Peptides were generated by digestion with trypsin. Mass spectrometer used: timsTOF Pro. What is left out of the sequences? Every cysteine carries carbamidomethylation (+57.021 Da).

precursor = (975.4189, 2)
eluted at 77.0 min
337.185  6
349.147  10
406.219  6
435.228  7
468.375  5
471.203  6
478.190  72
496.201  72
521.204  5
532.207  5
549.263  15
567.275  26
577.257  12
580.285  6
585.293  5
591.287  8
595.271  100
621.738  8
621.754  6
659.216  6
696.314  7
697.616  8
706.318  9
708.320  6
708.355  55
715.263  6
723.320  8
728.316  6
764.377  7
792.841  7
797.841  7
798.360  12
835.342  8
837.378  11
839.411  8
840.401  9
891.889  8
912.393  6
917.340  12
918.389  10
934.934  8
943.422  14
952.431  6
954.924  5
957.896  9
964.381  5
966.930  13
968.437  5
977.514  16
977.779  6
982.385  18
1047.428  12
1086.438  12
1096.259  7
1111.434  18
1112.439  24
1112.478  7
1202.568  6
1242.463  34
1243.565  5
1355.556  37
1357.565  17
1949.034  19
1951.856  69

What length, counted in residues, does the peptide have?
17 residues in total.

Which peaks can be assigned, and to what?
591.287 (y5), 706.318 (y6 +D), 835.342 (y7 +E), 982.385 (y8 +M[+15.9949]), 1111.434 (y9 +E), 1242.463 (y10 +M), 621.738 (y10 2+), 1355.556 (y11 +L), 496.201 (b5), 595.271 (b6 +V), 708.355 (b7 +L), 968.437 (b9 +ME), 918.389 (y8-CH4SO), 964.381 (y8-H2O), 1047.428 (y9-CH4SO), 349.147 (b4-H2O), 478.190 (b5-H2O), 577.257 (b6-H2O), 567.275 (a6), 1112.439 (y9 13C)

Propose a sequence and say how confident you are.
- [-17.0265]-QGPTEVLMEM[+15.9949]EDWSGNK [0.99]

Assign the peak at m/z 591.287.
Assignment for m/z 591.287: y5, i.e. the last 5 residues (WSGNK), charge 1+.

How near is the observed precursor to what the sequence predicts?
A theoretical m/z of 975.4164 puts the error at +2.5 ppm.

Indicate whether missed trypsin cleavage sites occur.
Zero missed sites.